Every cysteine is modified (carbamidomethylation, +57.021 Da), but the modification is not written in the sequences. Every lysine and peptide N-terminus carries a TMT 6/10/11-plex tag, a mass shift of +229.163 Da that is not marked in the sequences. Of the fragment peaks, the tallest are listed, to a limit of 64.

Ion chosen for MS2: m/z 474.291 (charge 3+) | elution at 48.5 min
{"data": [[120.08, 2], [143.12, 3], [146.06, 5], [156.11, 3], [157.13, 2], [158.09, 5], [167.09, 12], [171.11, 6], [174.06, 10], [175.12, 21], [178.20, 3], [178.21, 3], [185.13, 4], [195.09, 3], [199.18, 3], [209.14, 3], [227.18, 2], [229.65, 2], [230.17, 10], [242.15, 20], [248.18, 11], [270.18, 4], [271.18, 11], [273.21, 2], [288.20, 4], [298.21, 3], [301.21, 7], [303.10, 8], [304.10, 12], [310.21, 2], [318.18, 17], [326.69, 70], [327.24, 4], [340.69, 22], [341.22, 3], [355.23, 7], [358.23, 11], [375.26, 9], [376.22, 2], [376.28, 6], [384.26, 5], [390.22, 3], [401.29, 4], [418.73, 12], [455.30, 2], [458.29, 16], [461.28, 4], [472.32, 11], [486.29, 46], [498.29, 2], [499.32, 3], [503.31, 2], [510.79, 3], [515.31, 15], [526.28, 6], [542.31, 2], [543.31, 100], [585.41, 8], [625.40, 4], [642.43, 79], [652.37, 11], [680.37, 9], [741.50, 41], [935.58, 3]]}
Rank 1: AGQGHVGLALLR - confident, 99%
Molecular formula: C60[13C]4H110N19[15N]O16
Bond coverage: 11 of 11
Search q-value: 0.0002
Taxon: Mus musculus
Precursor neutral mass: 1419.851 Da
Residues whose order the peaks leave open: none
What each peak is:
m/z 143.12: int. GL-CO
m/z 157.13: int. LA-CO
m/z 158.09: y1-NH3+
m/z 167.09: int. GH-CO
m/z 171.11: int. GL
m/z 175.12: y1+
m/z 185.13: int. LA
m/z 195.09: int. GH
m/z 199.18: int. LL-CO
m/z 227.18: int. LL
m/z 230.17: whole tag
m/z 242.15: int. GLA
m/z 270.18: int. VGL
m/z 271.18: y2-NH3+
m/z 273.21: a1+
m/z 288.20: y2+
m/z 298.21: int. LAL
m/z 301.21: b1+
m/z 340.69: b5++
m/z 341.22: int. VGLA
m/z 355.23: int. GLAL
m/z 358.23: b2+
m/z 384.26: y3-NH3+
m/z 390.22: b6++
m/z 401.29: y3+
m/z 418.73: b7++
m/z 455.30: y4-NH3+
m/z 458.29: a3+
m/z 472.32: y4+
m/z 486.29: b3+
m/z 510.79: b9++
m/z 515.31: a4+
m/z 526.28: b4-NH3+
m/z 543.31: b4+
m/z 585.41: y5+
m/z 625.40: y6-NH3+
m/z 642.43: y6+
m/z 652.37: a5+
m/z 680.37: b5+
m/z 741.50: y7+
m/z 935.58: y9+

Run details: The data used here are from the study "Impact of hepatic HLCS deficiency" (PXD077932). Biological source: Mus musculus. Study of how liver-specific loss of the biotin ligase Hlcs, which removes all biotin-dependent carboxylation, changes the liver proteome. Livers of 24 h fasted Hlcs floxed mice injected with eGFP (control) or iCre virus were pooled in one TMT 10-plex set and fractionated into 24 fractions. The sample: run type: fraction series; material: liver; genotype: Hlcs floxed; time: 24 h fasted; tmt mix: eGFP-injected control and iCre-injected Hlcs liver knockout; fraction: 6. The digestion used trypsin. Instrument = Orbitrap Fusion Lumos; fragmentation = HCD.